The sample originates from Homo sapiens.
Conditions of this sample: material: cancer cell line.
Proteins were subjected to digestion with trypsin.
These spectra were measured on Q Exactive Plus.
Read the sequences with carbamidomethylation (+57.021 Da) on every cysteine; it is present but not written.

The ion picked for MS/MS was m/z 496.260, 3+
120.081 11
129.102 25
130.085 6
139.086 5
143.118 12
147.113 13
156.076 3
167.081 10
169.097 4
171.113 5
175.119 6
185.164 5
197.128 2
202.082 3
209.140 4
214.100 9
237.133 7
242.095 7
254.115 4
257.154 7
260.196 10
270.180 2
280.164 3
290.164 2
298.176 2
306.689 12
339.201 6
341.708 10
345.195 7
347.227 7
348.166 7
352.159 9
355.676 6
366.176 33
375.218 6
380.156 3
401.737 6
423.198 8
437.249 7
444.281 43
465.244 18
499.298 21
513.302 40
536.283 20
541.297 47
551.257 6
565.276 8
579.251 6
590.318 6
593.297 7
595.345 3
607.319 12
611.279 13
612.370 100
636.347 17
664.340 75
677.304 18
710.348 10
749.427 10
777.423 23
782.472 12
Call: KLLAS[+79.9663]IAEDYRK, 75%
Precursor neutral mass: 1485.758 Da
Annotated peaks:
* 129.102 = y1-18
* 130.085 = y1-17
* 147.113 = y1
* 355.676 = y5(2+)
* 593.297 = b5
* 710.348 = y5
* 749.427 = a7
* 777.423 = b7